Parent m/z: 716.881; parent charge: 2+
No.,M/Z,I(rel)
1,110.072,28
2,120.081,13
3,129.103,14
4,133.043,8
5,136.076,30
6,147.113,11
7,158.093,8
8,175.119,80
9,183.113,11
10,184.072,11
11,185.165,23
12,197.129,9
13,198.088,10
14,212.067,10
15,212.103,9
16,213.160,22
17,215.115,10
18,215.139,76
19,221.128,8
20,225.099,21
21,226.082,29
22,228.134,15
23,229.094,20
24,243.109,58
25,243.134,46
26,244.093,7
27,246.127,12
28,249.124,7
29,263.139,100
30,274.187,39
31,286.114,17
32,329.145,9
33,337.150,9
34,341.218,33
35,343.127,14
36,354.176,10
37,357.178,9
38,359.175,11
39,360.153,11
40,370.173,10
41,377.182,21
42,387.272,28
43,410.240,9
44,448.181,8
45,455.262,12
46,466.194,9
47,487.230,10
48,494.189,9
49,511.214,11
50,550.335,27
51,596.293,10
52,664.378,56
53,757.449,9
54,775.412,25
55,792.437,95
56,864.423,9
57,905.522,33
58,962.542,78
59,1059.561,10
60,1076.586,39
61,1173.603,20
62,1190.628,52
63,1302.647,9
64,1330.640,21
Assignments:
m/z 175.119: y1
m/z 274.187: y2
m/z 387.272: y3
m/z 550.335: y4
m/z 664.378: y5
m/z 792.437: y6
m/z 905.522: y7
m/z 962.542: y8
m/z 1076.586: y9
m/z 1190.628: y10
m/z 243.134: b2
m/z 357.178: b3
m/z 158.093: y1-NH3
m/z 775.412: y6-NH3
m/z 1059.561: y9-NH3
m/z 1173.603: y10-NH3
m/z 1302.647: y11-NH3
m/z 511.214: b5-NH3
m/z 215.139: a2
m/z 185.165: int(IV-CO)
m/z 213.160: int(IV)
m/z 215.115: int(QN-CO)
m/z 226.082: int(EN-H2O)
m/z 229.094: int(NN)
m/z 243.109: int(QN)
m/z 244.093: int(EN)
m/z 286.114: int(NNG)
m/z 136.076: imm. Y
Interpretation: LENNGLQNYIVR (0.99)
Mods: none
Monoisotopic mass: 1431.7470 Da
Observed mass: 1431.747 Da

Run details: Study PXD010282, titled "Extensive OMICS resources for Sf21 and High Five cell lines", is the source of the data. The study covers Spodoptera frugiperda and Trichoplusia ni. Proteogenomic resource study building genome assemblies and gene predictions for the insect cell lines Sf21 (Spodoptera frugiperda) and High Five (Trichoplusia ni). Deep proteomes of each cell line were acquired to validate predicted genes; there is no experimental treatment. Recorded for this sample: strain: Sf21; material: cells; extract: tryptic peptides, high pH reversed-phase prefractionated; method: MaxQuant Andromeda peak list, HCD FTMS. Protein cleavage by trypsin. Charge deconvolution was applied to those fragments whose charge was readable.